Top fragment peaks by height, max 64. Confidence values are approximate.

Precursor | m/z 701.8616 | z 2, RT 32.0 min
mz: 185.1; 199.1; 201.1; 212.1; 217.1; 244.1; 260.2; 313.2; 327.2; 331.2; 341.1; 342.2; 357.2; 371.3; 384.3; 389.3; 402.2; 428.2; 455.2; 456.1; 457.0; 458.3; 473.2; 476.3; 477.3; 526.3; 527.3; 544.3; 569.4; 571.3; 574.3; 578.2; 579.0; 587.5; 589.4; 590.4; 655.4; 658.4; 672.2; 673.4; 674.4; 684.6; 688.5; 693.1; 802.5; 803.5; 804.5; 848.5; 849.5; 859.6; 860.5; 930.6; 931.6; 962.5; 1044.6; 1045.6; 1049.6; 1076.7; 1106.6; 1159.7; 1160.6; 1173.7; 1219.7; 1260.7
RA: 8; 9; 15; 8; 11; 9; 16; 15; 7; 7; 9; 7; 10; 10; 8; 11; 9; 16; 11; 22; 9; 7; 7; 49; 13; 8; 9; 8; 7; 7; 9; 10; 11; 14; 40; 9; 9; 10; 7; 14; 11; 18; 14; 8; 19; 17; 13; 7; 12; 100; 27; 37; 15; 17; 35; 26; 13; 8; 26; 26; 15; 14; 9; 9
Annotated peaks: 859.6 y8, 476.3 y4, 589.4 y5, 930.6 y9, 1044.6 y10, 860.5 y8 isotope, 1045.6 y10 isotope, 1159.7 y11, 456.1 b5-NH3, 802.5 y7, 260.2 y2, 1160.6 y11 isotope, 931.6 y9 isotope, 688.5 y6, 477.3 y4 isotope, 389.3 y3, 455.2 b5-H2O, 371.3 y3-H2O, 341.1 b4-H2O, 457.0 b5-NH3 isotope, 527.3 b6-NH3, 590.4 y5 isotope, 244.1 b3, 1260.7 y12, 544.3 b6, 693.1 prec-H2O++, 526.3 b6-H2O, 473.2 b5, 331.2 a4, 458.3 y4-H2O
Assignment: AATDNAGNVISELK
Confidence: 99%
Precursor mass error: -0.9 ppm; Share of listed intensity explained: 60%; Bonds covered: 11 of 13; Neutral mass: 1401.709 Da; Residues the ladder does not order: L13-K14

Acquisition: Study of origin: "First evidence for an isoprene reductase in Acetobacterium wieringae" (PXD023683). Protein cleavage by trypsin. Run on Orbitrap Fusion Lumos, fragmented with HCD. Fragment masses are of low resolution, good to about 0.5 m/z.